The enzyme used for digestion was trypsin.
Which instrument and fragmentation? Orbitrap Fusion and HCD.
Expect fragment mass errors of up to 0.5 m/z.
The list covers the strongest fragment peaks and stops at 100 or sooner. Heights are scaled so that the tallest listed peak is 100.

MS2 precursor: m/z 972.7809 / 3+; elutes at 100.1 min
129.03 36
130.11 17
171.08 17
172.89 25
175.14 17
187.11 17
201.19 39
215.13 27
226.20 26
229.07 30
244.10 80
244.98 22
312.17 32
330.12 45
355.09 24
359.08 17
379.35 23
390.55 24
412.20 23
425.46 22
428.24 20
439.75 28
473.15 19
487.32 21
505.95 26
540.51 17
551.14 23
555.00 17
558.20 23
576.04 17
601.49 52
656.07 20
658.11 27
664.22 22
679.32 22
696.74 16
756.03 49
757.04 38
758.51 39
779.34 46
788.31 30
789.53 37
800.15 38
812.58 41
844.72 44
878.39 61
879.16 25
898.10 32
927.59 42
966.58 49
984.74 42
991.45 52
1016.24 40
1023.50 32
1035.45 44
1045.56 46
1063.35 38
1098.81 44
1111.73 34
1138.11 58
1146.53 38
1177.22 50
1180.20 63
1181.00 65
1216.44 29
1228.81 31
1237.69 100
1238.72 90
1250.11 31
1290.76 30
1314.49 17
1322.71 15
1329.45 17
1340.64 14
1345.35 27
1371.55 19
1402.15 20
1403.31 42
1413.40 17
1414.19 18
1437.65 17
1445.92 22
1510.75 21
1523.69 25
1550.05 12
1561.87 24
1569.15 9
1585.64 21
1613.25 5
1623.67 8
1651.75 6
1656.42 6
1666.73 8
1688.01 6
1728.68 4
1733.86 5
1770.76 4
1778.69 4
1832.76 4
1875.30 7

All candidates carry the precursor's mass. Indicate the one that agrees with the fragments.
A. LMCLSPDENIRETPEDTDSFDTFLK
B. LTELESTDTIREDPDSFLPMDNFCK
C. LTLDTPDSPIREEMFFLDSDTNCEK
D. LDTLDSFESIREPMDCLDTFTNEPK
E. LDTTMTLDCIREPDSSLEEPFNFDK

Option D. The counts of b and y ions that match are 10 for A, 8 for B, 9 for C, 14 for D and 6 for E.

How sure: very high
Ions assigned: y2 +PK at 244.10, y3++ +E at 187.11, y4 +N at 487.32, y12 at 1413.40, y13 +P at 1510.75, y13++ at 756.03, y18++ at 1063.35, y20++ +SF at 1180.20, y21++ +D at 1237.69, y24++ +DTL at 1402.15, b2 +LD at 229.07, b3 +T at 330.12, b5 +LD at 558.20, y1-H2O at 129.03, y2-H2O at 226.20, y15-NH3 at 1778.69, b3-H2O at 312.17, a2 at 201.19